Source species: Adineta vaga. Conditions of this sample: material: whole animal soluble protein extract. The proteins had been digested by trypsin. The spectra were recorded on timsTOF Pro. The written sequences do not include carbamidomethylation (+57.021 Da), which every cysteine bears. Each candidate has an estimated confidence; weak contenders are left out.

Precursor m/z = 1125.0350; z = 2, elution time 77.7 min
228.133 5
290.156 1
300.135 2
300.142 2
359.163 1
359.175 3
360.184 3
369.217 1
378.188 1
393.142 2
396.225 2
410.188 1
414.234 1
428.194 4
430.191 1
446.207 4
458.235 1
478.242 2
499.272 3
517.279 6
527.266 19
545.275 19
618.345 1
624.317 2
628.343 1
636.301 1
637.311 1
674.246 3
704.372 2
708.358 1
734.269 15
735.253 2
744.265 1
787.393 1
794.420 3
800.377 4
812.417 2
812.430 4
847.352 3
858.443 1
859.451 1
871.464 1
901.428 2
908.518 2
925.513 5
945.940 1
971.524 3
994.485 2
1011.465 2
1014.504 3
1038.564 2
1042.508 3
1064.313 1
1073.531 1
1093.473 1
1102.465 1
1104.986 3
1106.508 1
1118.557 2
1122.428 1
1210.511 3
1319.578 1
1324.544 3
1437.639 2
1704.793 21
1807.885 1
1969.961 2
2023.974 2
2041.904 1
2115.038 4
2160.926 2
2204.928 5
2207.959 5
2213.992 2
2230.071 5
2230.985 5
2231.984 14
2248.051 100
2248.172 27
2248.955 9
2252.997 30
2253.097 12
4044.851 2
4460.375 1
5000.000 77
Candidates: {"VQMSVPGILNPHEIPEDMQD": "very high, 99%"}
Modifications: none
Chemical formula: C96H153N25O33S2
Calculated monoisotopic mass: 2248.0504 Da
Error: +2.2 ppm
Share of listed intensity explained: 26%
Order taken from the database: V1-Q2, P6-I8, P11-E13, P15-E16, Q19-D20
Annotation: b2 (228.133) | b3 (359.175) | y3 (393.142) | b4-H2O (428.194) | b4 (446.207) | a5 (517.279) | b5-H2O (527.266) | b5 (545.275) | b6-H2O (624.317) | b12-H2O²⁺ (628.343) | y6 (734.269) | b8-H2O (794.420) | b8 (812.430) | y7 (847.352) | b16²⁺ (871.464) | b9 (925.513) | y17²⁺ (945.940) | b18²⁺ (994.485) | y18²⁺ (1011.465) | y10 (1210.511) | y11 (1324.544) | y12 (1437.639) | y15 (1704.793) | b18-H2O (1969.961)